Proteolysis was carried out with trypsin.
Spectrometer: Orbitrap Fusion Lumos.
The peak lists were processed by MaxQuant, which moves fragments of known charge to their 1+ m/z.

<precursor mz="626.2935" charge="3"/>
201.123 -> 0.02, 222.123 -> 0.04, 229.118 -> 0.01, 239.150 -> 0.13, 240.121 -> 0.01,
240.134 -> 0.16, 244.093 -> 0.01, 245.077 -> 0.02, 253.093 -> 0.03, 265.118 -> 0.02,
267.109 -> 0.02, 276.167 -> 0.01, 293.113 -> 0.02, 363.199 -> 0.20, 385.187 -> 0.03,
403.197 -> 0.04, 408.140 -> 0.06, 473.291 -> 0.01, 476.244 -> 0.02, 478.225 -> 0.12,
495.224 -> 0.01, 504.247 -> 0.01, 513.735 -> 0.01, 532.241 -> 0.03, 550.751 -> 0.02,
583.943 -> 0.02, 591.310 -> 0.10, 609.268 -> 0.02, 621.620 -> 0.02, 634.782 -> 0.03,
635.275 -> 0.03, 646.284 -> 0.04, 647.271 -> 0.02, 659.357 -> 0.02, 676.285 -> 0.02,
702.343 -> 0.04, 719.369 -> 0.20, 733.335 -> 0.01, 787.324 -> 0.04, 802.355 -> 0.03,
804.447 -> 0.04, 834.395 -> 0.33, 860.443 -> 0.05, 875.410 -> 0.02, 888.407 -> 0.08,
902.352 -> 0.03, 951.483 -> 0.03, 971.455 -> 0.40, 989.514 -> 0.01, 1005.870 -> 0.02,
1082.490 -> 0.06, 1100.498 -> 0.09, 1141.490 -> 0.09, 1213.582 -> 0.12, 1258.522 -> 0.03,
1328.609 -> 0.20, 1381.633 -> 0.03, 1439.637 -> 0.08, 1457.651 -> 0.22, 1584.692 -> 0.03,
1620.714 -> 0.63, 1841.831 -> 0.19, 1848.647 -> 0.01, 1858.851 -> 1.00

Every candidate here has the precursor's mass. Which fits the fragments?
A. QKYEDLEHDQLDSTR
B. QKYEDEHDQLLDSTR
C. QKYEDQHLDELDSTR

Best fit: A
Ion types: b and y; matched: 13 for A, 8 for B and 8 for C.

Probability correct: 99%
Ion assignments: int(DL-CO) at 201.123, int(DL) at 229.118, b2-H2O at 239.150, b2-NH3 at 240.134, int(DQ) at 244.093, int(ED) at 245.077, int(HD) at 253.093, int(YE-CO) at 265.118, int(EH) at 267.109, y2 at 276.167, int(YE) at 293.113, y3 at 363.199, b3-NH3 at 403.197, int(YED) at 408.140, y4 at 478.225, int(DLEH) at 495.224, b8-NH3++ at 513.735, b4-NH3 at 532.241, y9++ at 550.751, y5 at 591.310, b10-H2O++ at 634.782, b10-NH3++ at 635.275, b5-H2O at 646.284, b5-NH3 at 647.271, y6-NH3 at 702.343, y6 at 719.369, y13-NH3++ at 802.355, y7 at 834.395, b7-H2O at 888.407, y8 at 971.455, y9-H2O at 1082.490, y9 at 1100.498, b9-NH3 at 1141.490, y10 at 1213.582, y11 at 1328.609, b11-H2O at 1381.633, y12-H2O at 1439.637, y12 at 1457.651, b13-NH3 at 1584.692, y13 at 1620.714